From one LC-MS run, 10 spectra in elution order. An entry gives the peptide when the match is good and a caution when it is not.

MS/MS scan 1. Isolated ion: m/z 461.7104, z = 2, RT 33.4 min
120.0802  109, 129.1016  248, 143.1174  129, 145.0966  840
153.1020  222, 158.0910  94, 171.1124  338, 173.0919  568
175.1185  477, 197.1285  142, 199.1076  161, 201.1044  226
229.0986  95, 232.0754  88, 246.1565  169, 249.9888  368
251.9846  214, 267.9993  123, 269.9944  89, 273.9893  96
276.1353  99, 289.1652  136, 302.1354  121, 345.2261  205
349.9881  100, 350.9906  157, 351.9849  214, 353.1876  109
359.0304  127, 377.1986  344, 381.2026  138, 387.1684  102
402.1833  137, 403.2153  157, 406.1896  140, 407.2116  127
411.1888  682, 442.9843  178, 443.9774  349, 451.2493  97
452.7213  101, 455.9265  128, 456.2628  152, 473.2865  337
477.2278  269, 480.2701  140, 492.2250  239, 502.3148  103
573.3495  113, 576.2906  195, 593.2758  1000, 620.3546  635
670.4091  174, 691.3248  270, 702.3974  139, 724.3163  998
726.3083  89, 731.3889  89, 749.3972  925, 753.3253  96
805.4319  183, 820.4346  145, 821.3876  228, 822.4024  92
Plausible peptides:
#1 TPMTDVCR	very strong, 99%
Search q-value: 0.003
Fragment assignments: 175.1185 = y1, 377.1986 = y3, 492.2250 = y4, 593.2758 = y5, 724.3163 = y6, 411.1888 = y7^2, 199.1076 = b2, 158.0910 = y1-NH3, 402.1833 = y7-H2O^2, 171.1124 = a2

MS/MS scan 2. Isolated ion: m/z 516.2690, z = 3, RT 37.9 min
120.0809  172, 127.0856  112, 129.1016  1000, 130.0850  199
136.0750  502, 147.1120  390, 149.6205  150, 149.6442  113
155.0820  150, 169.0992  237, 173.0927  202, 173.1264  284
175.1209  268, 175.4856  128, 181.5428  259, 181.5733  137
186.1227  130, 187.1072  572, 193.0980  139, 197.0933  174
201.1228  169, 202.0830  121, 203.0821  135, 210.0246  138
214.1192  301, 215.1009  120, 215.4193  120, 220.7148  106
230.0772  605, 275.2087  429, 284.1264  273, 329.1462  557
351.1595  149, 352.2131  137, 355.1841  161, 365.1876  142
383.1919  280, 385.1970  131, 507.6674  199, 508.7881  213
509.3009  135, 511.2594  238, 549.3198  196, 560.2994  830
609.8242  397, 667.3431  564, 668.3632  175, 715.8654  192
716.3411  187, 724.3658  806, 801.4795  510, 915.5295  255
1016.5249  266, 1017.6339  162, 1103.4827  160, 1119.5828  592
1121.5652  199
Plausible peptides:
#1 VNDVCTNGQDLIKK	very strong, 99%
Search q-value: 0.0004
Fragment assignments: 147.1120 = y1, 275.2087 = y2, 801.4795 = y7, 915.5295 = y8, 508.7881 = y9^2, 1119.5828 = y10, 560.2994 = y10^2, 609.8242 = y11^2, 667.3431 = y12^2, 724.3658 = y13^2, 214.1192 = b2, 329.1462 = b3, 129.1016 = y1-H2O, 130.0850 = y1-NH3, 197.0933 = b2-NH3, 186.1227 = a2, 187.1072 = int(DV-CO), 202.0830 = int(ND-CO), 215.1009 = int(DV), 230.0772 = int(ND)

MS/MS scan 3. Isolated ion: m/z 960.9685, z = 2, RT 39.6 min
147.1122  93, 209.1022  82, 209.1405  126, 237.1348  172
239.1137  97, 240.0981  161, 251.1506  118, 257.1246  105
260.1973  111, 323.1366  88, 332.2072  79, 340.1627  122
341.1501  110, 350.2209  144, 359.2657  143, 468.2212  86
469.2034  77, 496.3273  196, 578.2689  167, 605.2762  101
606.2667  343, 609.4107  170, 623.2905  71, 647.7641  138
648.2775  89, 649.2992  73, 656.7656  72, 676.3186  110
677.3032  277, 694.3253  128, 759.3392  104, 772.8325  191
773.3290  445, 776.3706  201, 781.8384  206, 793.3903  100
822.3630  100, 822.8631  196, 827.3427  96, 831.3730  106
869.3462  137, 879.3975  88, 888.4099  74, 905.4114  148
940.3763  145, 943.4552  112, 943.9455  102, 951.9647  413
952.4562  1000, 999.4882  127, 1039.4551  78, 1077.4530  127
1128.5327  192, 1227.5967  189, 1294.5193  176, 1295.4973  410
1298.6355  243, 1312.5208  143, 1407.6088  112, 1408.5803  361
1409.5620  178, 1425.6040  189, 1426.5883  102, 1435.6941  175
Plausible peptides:
#1 QQTQHAVEGDCDIHVLK	very strong, 99%
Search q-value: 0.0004
Fragment assignments: 147.1122 = y1, 260.1973 = y2, 359.2657 = y3, 496.3273 = y4, 609.4107 = y5, 999.4882 = y9, 1128.5327 = y10, 1227.5967 = y11, 1298.6355 = y12, 1435.6941 = y13, 257.1246 = b2, 623.2905 = b5, 694.3253 = b6, 793.3903 = b7, 1312.5208 = b12, 656.7656 = b12^2, 1425.6040 = b13, 781.8384 = b14^2, 831.3730 = b15^2, 888.4099 = y16-NH3^2, 239.1137 = b2-H2O, 240.0981 = b2-NH3, 340.1627 = b3-H2O, 341.1501 = b3-NH3, 468.2212 = b4-H2O, 469.2034 = b4-NH3, 605.2762 = b5-H2O, 606.2667 = b5-NH3, 676.3186 = b6-H2O, 677.3032 = b6-NH3, 776.3706 = b7-NH3, 905.4114 = b8-NH3, 1077.4530 = b10-NH3, 1294.5193 = b12-H2O, 1295.4973 = b12-NH3, 647.7641 = b12-H2O^2, 1407.6088 = b13-H2O, 1408.5803 = b13-NH3, 772.8325 = b14-H2O^2, 773.3290 = b14-NH3^2, 822.3630 = b15-H2O^2, 822.8631 = b15-NH3^2, 879.3975 = b16-NH3^2, 951.9647 = parent-H2O^2, 952.4562 = parent-NH3^2, 209.1022 = int(HA), 209.1405 = int(HV-CO), 237.1348 = int(HV), 251.1506 = int(IH), 350.2209 = int(IHV)

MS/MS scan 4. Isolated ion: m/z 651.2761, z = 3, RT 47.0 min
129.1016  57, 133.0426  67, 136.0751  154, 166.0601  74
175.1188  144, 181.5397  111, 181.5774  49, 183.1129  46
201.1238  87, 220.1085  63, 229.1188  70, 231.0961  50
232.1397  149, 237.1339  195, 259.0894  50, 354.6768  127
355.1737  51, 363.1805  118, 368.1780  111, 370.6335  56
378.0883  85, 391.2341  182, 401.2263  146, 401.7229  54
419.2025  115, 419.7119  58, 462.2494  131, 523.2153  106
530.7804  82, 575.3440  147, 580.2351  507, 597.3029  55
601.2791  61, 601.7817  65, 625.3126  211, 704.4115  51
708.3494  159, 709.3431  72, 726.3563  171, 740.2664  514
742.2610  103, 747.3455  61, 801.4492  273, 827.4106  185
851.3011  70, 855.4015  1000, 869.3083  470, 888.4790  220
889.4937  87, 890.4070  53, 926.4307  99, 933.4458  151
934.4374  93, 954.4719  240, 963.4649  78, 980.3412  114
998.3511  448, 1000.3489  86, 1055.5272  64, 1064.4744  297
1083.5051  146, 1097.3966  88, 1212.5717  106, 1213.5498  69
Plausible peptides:
#1 RAFSYTEVEEC(+57.02)GC(+57.02)MGR	very strong, 99%
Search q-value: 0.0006; Cleavage: one end was not made by the enzyme
Fragment assignments: 175.1188 = y1, 232.1397 = y2, 363.1805 = y3, 523.2153 = y4, 580.2351 = y5, 740.2664 = y6, 370.6335 = y6^2, 869.3083 = y7, 998.3511 = y8, 462.2494 = b4, 625.3126 = b5, 726.3563 = b6, 855.4015 = b7, 954.4719 = b8, 1083.5051 = b9, 1212.5717 = b10, 851.3011 = y7-H2O, 980.3412 = y8-H2O, 708.3494 = b6-H2O, 709.3431 = b6-NH3, 354.6768 = b6-H2O^2, 355.1737 = b6-NH3^2, 419.2025 = b7-H2O^2, 827.4106 = a7, 201.1238 = int(EV-CO), 229.1188 = int(EV), 231.0961 = int(TE), 378.0883 = int(C(+57.02)GC(+57.02)), 133.0426 = imm(C(cam)), 136.0751 = imm(Y)

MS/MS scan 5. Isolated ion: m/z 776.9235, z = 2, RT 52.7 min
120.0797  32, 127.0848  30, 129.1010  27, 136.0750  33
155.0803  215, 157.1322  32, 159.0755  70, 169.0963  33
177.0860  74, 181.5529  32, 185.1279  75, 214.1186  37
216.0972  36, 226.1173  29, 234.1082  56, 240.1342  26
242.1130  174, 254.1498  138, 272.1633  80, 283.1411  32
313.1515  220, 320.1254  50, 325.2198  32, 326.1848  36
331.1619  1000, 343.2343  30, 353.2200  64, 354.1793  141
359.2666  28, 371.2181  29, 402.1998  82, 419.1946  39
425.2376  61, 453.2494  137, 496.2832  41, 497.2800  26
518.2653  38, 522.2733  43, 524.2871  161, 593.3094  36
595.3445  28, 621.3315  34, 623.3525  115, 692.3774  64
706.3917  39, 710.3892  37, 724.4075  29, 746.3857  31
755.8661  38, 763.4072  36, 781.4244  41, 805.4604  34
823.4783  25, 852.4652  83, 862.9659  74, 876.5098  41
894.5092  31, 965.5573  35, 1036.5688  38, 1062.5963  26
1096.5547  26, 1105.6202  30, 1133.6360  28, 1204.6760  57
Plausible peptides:
#1 LASVPAGGAVAVSAAPGSA	very strong, 99%
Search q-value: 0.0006; Cleavage: one end was not made by the enzyme
Fragment assignments: 177.0860 = y2, 234.1082 = y3, 331.1619 = y4, 402.1998 = y5, 185.1279 = b2, 272.1633 = b3, 724.4075 = b9, 823.4783 = b10, 894.5092 = b11, 159.0755 = y2-H2O, 216.0972 = y3-H2O, 313.1515 = y4-H2O, 254.1498 = b3-H2O, 353.2200 = b4-H2O, 706.3917 = b9-H2O, 805.4604 = b10-H2O, 876.5098 = b11-H2O, 1062.5963 = b13-H2O, 1133.6360 = b14-H2O, 1204.6760 = b15-H2O, 157.1322 = a2, 155.0803 = int(PG), 169.0963 = int(PA), 226.1173 = int(PAG), 240.1342 = int(AAP), 242.1130 = int(PGS), 283.1411 = int(PAGG), 354.1793 = int(PAGGA), 453.2494 = int(PAGGAV)

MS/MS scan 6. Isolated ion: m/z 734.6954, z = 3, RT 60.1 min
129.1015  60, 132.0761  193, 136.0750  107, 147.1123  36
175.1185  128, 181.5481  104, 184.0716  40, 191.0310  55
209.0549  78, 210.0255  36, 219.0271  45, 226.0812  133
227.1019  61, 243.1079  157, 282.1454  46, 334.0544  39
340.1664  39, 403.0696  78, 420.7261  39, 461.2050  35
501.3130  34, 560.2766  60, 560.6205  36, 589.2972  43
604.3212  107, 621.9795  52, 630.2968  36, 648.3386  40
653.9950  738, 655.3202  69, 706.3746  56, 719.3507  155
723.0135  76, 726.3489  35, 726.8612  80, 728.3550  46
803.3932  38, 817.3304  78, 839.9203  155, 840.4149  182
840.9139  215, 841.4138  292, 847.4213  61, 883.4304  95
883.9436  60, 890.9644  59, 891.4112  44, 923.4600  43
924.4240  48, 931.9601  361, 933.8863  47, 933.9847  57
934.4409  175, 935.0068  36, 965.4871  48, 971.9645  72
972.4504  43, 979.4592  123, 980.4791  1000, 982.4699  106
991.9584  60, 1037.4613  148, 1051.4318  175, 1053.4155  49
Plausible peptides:
#1 NQPPSPEFVARPVGVCSMMR	strong, 90%
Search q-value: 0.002
Fragment assignments: 175.1185 = y1, 979.4592 = y9, 726.8612 = y13^2, 931.9601 = y17^2, 980.4791 = y18^2, 243.1079 = b2, 340.1664 = b3, 839.9203 = b16^2, 883.4304 = b17^2, 923.4600 = y17-NH3^2, 971.9645 = y18-NH3^2, 226.0812 = b2-NH3, 282.1454 = int(PPS), 461.2050 = int(SPEF), 840.4149 = b16^2 13C, 840.9139 = b16^2 13C2, 841.4138 = b16^2 13C3

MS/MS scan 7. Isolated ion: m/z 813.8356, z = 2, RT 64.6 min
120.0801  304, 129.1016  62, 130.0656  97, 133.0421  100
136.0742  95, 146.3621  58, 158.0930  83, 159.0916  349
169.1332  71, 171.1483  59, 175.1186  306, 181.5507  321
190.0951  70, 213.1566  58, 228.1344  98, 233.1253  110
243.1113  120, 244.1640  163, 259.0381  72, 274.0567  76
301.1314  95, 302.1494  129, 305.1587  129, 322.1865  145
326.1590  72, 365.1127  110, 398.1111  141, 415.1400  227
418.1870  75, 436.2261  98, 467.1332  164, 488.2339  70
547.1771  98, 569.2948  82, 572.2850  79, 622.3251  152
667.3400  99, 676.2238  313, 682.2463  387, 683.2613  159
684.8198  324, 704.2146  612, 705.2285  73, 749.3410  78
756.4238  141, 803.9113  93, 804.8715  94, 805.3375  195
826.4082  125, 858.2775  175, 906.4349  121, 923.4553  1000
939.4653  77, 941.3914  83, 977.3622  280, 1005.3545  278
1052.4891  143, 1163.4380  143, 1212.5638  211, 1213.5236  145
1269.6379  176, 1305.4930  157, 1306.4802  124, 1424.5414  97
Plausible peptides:
#1 C(+39.99)DRC(+57.02)EPGFWNFR	moderate, 75%
Fragment assignments: 175.1186 = y1, 322.1865 = y2, 436.2261 = y3, 826.4082 = y6, 923.4553 = y7, 1052.4891 = y8, 684.8198 = y10^2, 259.0381 = b2, 415.1400 = b3, 704.2146 = b5, 858.2775 = b7, 1005.3545 = b8, 1305.4930 = b10, 158.0930 = y1-NH3, 305.1587 = y2-NH3, 906.4349 = y7-NH3, 398.1111 = b3-NH3, 977.3622 = a8, 301.1314 = int(WN), 302.1494 = int(PGF), 749.3410 = int(PGFWNF), 120.0801 = imm(F), 133.0421 = imm(C(cam)), 159.0916 = imm(W)

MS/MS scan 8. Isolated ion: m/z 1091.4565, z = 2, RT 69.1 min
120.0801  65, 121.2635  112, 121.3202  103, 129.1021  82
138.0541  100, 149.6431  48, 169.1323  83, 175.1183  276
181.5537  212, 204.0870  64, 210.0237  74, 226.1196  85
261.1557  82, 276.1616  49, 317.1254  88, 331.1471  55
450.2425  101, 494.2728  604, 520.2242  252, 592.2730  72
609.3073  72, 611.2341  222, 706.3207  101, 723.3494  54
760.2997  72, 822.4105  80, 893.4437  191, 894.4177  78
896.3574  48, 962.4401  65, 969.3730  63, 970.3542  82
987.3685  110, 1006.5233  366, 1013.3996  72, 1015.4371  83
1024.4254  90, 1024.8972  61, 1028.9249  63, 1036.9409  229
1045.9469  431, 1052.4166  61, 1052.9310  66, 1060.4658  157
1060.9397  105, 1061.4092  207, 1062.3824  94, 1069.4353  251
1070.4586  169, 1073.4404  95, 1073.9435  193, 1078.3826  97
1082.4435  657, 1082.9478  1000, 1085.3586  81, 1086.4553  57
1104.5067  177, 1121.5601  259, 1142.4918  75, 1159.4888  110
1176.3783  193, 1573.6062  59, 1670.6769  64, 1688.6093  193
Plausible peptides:
#1 VC(+57.02)GLC(+57.02)GNFDDIAVNDFATR plus a calcium ion in place of two protons (+37.947 Da), site not determined	strong, 90%
Fragment assignments: 175.1183 = y1, 276.1616 = y2, 494.2728 = y4, 609.3073 = y5, 723.3494 = y6, 822.4105 = y7, 893.4437 = y8, 1006.5233 = y9, 1121.5601 = y10, 317.1254 = b3, 1176.3783 = b10, 1573.6062 = b14, 1688.6093 = b15, 592.2730 = y5-NH3, 706.3207 = y6-NH3, 1082.4435 = parent-H2O^2, 1082.9478 = parent-NH3^2, 120.0801 = imm(F)

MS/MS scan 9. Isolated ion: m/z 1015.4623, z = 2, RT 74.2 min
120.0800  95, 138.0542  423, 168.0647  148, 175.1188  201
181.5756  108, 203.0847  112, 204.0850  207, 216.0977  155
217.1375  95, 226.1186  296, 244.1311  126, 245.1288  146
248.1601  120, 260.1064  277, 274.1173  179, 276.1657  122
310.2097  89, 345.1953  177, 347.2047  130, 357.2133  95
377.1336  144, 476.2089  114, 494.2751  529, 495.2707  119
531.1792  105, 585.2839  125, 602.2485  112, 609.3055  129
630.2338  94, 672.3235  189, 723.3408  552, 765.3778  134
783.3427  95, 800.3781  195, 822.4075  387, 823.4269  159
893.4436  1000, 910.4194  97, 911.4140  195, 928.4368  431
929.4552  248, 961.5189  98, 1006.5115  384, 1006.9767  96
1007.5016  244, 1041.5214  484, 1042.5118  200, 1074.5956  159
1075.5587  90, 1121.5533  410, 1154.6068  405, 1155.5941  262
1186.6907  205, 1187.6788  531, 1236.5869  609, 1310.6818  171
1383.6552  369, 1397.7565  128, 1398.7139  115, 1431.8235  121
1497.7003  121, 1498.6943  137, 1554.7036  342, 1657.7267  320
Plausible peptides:
#1 VCGLCGNFDDIAVNDFATR	very strong, 99%
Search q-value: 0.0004
Fragment assignments: 175.1188 = y1, 276.1657 = y2, 347.2047 = y3, 494.2751 = y4, 609.3055 = y5, 723.3408 = y6, 822.4075 = y7, 893.4436 = y8, 1121.5533 = y10, 1236.5869 = y11, 1383.6552 = y12, 1497.7003 = y13, 1554.7036 = y14, 1657.7267 = y15, 203.0847 = b2, 260.1064 = b3, 476.2089 = b5, 630.2338 = b7-NH3, 377.1336 = int(CGLC), 120.0800 = imm(F), 1498.6943 = y13 13C

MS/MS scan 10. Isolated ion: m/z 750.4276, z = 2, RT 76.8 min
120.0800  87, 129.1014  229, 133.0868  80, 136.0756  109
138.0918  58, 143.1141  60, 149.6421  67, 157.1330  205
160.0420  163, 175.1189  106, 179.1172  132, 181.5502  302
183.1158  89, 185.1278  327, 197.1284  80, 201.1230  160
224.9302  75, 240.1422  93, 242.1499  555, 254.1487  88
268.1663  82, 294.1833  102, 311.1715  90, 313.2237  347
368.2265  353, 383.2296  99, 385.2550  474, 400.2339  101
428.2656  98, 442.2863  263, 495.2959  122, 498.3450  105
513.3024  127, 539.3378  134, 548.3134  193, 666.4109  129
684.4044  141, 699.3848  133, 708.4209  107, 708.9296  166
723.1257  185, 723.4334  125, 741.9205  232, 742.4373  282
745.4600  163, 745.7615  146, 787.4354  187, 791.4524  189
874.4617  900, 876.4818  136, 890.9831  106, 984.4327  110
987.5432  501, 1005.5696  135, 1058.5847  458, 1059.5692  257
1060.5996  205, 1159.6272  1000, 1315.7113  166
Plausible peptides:
#1 LAGVTALSCWLPLR	very strong, 99%
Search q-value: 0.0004
Fragment assignments: 175.1189 = y1, 385.2550 = y3, 498.3450 = y4, 787.4354 = y6, 874.4617 = y7, 987.5432 = y8, 1058.5847 = y9, 1159.6272 = y10, 1315.7113 = y12, 185.1278 = b2, 242.1499 = b3, 513.3024 = b6, 368.2265 = y3-NH3, 495.2959 = b6-H2O, 157.1330 = a2, 201.1230 = int(VT)

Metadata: Organism of origin: Homo sapiens. Proteins were digested with trypsin. Spectra were recorded on Orbitrap Eclipse using HCD fragmentation.